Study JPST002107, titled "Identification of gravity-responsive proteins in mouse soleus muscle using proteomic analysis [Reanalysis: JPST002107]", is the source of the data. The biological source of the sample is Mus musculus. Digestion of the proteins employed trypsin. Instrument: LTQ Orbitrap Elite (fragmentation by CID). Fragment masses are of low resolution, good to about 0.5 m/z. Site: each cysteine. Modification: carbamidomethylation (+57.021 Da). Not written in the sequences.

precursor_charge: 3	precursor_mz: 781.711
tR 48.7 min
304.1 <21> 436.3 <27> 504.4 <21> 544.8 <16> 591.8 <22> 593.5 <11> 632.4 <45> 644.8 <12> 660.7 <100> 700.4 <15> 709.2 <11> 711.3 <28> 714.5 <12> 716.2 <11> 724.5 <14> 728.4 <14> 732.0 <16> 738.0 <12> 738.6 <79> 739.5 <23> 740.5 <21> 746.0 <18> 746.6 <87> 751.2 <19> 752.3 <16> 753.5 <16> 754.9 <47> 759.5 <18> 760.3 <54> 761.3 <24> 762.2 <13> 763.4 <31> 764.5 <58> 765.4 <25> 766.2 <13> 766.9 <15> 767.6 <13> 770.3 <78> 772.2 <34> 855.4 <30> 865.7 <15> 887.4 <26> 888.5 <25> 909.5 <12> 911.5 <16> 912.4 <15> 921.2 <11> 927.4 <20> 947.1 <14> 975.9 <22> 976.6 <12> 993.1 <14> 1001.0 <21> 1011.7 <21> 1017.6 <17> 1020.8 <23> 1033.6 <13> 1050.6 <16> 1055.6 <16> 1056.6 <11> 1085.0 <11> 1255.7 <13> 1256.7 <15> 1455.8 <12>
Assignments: 304.1 is y2, 504.4 is y4, 544.8 is y9²⁺, 591.8 is y15³⁺, 632.4 is y5, 644.8 is y11²⁺, 709.2 is y12²⁺, 728.4 is b13²⁺, 760.3 is y6, 761.3 is y6+i, 764.5 is y13-H2O²⁺, 887.4 is y15²⁺, 909.5 is b8-H2O, 911.5 is b16-H2O²⁺, 927.4 is b8, 947.1 is b17-H2O²⁺, 1001.0 is y17²⁺, 1011.7 is b18-H2O²⁺, 1017.6 is y8, 1020.8 is b18²⁺, 1050.6 is y18²⁺, 1055.6 is b9, 1056.6 is b9+i, 1085.0 is b19²⁺, 1255.7 is b11, 1455.8 is b13
Possible peptides: {"ENVLDRAEQAEAEQKQAEER": "very high, 99%"}
Modified residues: none
Share of listed intensity explained: 36%
Bonds covered: 13 of 19
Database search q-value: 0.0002
Taxon: Mus musculus
Order not fixed by the main ion series: E1-N2, L4-D5, R6-E8, A10-E11, A17-E18